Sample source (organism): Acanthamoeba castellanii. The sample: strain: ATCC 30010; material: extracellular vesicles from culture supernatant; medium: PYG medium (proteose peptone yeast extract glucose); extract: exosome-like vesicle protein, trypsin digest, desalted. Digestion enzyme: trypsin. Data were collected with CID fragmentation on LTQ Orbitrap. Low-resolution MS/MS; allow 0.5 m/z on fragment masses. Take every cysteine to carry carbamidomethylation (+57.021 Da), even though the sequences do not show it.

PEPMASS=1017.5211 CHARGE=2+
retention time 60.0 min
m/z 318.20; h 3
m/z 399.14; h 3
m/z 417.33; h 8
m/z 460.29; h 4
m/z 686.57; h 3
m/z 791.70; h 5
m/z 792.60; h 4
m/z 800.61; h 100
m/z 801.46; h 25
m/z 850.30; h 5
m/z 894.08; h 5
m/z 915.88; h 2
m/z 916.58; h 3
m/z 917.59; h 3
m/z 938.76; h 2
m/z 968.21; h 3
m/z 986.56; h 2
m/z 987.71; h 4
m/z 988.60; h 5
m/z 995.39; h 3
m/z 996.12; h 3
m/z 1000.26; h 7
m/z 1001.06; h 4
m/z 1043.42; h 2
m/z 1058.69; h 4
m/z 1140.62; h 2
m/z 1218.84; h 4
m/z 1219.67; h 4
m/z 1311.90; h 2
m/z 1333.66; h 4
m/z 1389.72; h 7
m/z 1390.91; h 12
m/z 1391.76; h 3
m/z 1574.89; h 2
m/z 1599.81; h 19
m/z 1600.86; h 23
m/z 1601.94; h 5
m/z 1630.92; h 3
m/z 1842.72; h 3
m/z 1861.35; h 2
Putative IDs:
* TFSVPLGNCAADDLITAIR | 0.99
Mods: only the fixed ones
Formula: C88H144N24O29S
Mass error: +1.2 ppm
Intensity explained: 61%
Bond coverage: 9 of 18
Protein's organism: Acanthamoeba castellanii
Observed mass: 2033.028 Da
Order not shown by the fragments: T1-S3, P5-L6, G7-N8, T16-R19
Interpreted peaks:
318.20,b3-H2O
417.33,b4-H2O
460.29,y4
686.57,y6
800.61,y15²⁺
850.30,y16²⁺
916.58,y8
987.71,y9
1058.69,y10
1218.84,y11
1389.72,y13
1574.89,b15
1599.81,y15
1600.86,y15+i